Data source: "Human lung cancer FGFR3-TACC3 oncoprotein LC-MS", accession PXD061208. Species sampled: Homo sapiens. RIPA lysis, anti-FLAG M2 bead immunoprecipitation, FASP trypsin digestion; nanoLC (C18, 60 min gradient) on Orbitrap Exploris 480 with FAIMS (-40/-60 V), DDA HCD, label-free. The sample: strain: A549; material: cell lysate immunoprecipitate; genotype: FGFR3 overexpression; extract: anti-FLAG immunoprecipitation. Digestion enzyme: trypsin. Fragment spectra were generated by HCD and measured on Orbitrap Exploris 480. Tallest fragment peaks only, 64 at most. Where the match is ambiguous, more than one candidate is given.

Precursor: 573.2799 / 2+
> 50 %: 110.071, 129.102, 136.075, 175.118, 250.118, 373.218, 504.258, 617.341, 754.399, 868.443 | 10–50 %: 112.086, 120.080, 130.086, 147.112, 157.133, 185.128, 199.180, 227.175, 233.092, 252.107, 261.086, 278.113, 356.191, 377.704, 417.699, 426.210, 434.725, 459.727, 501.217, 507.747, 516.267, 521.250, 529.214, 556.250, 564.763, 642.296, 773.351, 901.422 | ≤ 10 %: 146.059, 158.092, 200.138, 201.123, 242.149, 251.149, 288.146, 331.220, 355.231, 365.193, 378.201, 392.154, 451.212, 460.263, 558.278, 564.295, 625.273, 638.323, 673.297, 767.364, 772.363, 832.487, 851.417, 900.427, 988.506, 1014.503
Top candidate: NYNHLMPTR
How sure: 0.99
Mods: none | Formula: C49H76N16O14S | Theoretical neutral mass: 1144.5448 Da | Mass error: +0.4 ppm | Explained intensity: 64% | Bonds covered: 6 of 8 | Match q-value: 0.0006 | Protein match: Large ribosomal subunit protein eL27 (RPL27, P61353) | Location: 76-84 | Measured neutral mass: 1144.545 Da | Termini: one end was not made by the enzyme | Residues whose order the peaks leave open: N1-Y2, P7-T8
Annotated peaks:
175.12 → y1 +R
373.22 → y3 +PT
504.26 → y4 +M
617.34 → y5 +L
754.40 → y6 +H
377.70 → y6++
868.44 → y7 +N
434.73 → y7++
278.11 → b2 +NY
392.15 → b3 +N
529.21 → b4 +H
642.30 → b5 +L
158.09 → y1-NH3
356.19 → y3-NH3
851.42 → y7-NH3
426.21 → y7-NH3++
507.75 → y8-NH3++
261.09 → b2-NH3
625.27 → b5-NH3
250.12 → a2
501.22 → a4
564.76 → precursor-NH3++
251.15 → int HL
252.11 → int NH
365.19 → int NHL
110.07 → Imm-H
112.09 → Imm-R-NH3
136.08 → Imm-Y